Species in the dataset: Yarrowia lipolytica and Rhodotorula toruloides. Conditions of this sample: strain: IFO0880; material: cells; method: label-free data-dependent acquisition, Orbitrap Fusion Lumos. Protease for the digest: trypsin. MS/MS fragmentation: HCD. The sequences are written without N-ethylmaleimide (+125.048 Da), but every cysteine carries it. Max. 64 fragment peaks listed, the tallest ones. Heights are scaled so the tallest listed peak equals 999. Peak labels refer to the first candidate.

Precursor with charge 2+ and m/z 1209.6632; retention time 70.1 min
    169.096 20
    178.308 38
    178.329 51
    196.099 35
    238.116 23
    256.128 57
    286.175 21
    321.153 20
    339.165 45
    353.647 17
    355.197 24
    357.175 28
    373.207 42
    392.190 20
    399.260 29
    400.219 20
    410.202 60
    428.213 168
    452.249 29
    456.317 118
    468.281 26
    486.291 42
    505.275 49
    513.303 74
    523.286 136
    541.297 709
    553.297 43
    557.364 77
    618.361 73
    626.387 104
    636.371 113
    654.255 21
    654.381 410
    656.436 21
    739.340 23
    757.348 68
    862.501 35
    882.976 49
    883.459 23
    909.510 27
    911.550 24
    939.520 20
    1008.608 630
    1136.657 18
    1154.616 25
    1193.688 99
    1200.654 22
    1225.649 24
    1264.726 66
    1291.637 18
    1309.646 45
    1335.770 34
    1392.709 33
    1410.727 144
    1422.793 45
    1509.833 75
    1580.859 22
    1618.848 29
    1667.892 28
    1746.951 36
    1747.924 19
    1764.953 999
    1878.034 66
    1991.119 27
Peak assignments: b2 = 169.096, b3-H2O = 238.116, b3 = 256.128, internal TAL = 286.175, b4-H2O = 339.165, internal PSAV = 355.197, b4 = 357.175, internal STAL = 373.207, internal TALI = 399.260, a5 = 400.219, b5-H2O = 410.202, b5 = 428.213, internal PPSAV = 452.249, y4 = 456.317, a6 = 513.303, b6-H2O = 523.286, b6 = 541.297, internal PPSAVT = 553.297, y5 = 557.364, a7 = 626.387, b7-H2O = 636.371, b7 = 654.381, y6 = 656.436, y19^2 = 882.976, b10 = 909.510, y9 = 911.550, y20^2 = 939.520, y10 = 1008.608, y11 = 1136.657, b13 = 1154.616, y12 = 1193.688, precursor-H2O^2 = 1200.654, b14 = 1225.649, y13 = 1264.726, y14 = 1335.770, b16-H2O = 1392.709, b16 = 1410.727, y15 = 1422.793, y16 = 1509.833, y17 = 1580.859, y18 = 1667.892, y19-H2O = 1746.951, y19-NH3 = 1747.924, y19 = 1764.953, y20 = 1878.034, y21 = 1991.119
Proposed peptides:
* PASTALIPSASSAAGQPPSAVTPLVK	secure, 99%
Molecular formula: C107H180N28O35
Calculated mass: 2417.3166 Da
Error: -2.0 ppm
Cleavages seen: 19 of 25
Precursor neutral mass: 2417.312 Da